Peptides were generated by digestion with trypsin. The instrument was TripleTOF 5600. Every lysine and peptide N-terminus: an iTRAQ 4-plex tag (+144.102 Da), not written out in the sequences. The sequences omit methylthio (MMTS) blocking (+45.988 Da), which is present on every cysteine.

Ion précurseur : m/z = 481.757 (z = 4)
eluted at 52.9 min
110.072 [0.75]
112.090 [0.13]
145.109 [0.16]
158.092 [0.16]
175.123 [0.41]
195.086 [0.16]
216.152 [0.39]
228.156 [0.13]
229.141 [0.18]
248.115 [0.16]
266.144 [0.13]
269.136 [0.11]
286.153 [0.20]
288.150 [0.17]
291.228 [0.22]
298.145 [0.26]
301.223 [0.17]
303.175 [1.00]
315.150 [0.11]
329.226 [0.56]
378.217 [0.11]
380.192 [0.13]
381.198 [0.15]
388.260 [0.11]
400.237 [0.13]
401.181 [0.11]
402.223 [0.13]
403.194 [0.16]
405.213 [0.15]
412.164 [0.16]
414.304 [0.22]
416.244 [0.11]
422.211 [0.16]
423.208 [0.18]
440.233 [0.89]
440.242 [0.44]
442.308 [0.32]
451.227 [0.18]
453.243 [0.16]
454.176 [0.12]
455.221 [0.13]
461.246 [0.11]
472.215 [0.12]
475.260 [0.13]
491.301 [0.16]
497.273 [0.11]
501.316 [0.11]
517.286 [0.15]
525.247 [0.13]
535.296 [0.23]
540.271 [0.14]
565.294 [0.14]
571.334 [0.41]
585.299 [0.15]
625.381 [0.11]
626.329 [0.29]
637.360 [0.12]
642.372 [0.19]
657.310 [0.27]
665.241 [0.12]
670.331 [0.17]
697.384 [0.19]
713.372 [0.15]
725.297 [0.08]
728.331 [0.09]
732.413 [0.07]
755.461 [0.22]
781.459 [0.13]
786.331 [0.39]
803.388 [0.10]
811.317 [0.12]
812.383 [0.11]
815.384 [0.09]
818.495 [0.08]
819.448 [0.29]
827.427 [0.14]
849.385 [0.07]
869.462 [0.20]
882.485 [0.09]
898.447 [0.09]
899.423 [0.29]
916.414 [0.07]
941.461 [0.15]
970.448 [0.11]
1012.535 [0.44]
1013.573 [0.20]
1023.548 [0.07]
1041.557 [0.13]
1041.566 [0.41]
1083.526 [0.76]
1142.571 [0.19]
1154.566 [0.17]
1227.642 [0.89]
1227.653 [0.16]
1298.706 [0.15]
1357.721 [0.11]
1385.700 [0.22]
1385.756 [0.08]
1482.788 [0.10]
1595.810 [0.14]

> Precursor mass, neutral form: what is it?
1922.999 Da; that is (m/z − 1.00728) times 4.

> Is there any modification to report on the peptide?
The answer is no.

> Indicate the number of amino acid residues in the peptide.
17 residues in total.

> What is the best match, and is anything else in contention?
#1 ALIEARNEADASVHGAR (confidence 0.99)

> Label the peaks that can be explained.
303.18 = y3+; 440.23 = y4+; 626.33 = y6+; 697.38 = y7+; 812.38 = y8+; 1595.81 = y15+; 329.23 = b2+; 442.31 = b3+; 1041.57 = b8+; 1227.64 = b10+; 1298.71 = b11+; 1385.70 = b12+; 158.09 = y1-NH3+; 286.15 = y3-NH3+; 423.21 = y4-NH3+; 781.46 = b6-NH3+; 1023.55 = b8-H2O+; 1013.57 = a8+; 110.07 = imm(H); 145.11 = cleaved tag

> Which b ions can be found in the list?
b2, b3, b8, b10, b11 and b12.

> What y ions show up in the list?
y3, y4, y6, y7, y8 and y15.

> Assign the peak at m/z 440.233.
Peak at m/z 440.233, assigned y4+: the last 4 residues (HGAR), charge 1+.